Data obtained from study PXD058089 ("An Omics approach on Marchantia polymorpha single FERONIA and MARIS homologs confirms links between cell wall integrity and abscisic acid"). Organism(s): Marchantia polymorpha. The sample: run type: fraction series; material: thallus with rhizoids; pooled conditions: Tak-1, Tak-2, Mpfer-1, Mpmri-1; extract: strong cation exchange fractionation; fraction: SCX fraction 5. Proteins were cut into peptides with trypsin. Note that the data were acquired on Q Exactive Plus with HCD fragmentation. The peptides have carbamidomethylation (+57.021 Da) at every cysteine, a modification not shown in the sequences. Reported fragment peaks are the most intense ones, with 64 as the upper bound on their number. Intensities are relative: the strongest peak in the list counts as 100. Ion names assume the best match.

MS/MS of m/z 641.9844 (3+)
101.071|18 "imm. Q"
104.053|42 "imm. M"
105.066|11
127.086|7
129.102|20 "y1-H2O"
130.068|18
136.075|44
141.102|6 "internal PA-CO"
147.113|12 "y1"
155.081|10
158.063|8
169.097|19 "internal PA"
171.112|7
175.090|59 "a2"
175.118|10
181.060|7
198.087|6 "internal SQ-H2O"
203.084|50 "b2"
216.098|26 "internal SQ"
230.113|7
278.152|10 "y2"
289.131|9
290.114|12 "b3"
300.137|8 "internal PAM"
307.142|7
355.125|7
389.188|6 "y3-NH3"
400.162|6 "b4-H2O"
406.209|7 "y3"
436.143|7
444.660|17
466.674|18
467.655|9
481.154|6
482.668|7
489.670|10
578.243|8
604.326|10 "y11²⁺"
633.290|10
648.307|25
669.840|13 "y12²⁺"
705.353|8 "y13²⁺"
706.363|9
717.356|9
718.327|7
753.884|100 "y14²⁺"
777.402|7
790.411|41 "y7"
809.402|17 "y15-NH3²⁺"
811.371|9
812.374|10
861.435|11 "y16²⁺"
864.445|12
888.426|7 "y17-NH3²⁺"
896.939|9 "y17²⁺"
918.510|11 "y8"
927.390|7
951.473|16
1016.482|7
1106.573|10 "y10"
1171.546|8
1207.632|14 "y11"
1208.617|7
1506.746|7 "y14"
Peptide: MASQPAMTSTKPSTVQMK
Confidence: 0.99
Modifications: none
Calculated monoisotopic mass: 1922.9264 Da
Share of listed intensity explained: 60%
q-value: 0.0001
Precursor neutral mass: 1922.931 Da
Residues whose order the peaks leave open: S9-T10, P12-V15